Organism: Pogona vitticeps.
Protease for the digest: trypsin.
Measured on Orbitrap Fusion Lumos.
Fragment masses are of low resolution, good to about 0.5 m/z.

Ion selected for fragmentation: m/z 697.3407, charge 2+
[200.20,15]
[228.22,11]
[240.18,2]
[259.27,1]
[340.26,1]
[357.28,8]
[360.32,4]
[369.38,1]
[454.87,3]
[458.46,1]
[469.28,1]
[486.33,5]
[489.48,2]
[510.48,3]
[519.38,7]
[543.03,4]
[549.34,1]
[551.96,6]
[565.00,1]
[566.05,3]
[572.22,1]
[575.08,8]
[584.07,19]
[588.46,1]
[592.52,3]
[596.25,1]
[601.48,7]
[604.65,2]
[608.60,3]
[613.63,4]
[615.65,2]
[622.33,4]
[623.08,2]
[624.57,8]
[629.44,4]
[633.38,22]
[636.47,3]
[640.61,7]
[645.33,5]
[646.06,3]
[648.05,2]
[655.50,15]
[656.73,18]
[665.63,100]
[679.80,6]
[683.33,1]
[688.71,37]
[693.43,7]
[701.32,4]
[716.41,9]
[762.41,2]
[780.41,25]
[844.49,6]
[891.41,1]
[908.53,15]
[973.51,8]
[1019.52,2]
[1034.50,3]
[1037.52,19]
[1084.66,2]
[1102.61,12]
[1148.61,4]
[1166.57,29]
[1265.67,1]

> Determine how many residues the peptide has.
Length: 12 residues.

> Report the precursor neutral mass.
It is 1392.667 Da, since (m/z − 1.00728) × 2 gives that value.

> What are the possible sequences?
1. NIEEKSGM[+15.9949]EGRK 99%

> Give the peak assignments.
688.71	precursor-H2O++
1166.57	y10
780.41	y7
1037.52	y9
584.07	y10++
200.20	a2
908.53	y8
228.22	b2
575.08	y10-H2O++
357.28	b3
519.38	y9++
693.43	y6
640.61	y11++
486.33	b4
360.32	y3
701.32	b6
1148.61	y10-H2O
636.47	y5
454.87	y8++
1034.50	b9
489.48	y4
1019.52	y9-H2O
762.41	y7-H2O
340.26	b3-NH3
469.28	b4-NH3

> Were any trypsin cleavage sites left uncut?
Number missed: 2, directly after K5 and R11.

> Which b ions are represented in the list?
b2, b3, b4, b6 and b9.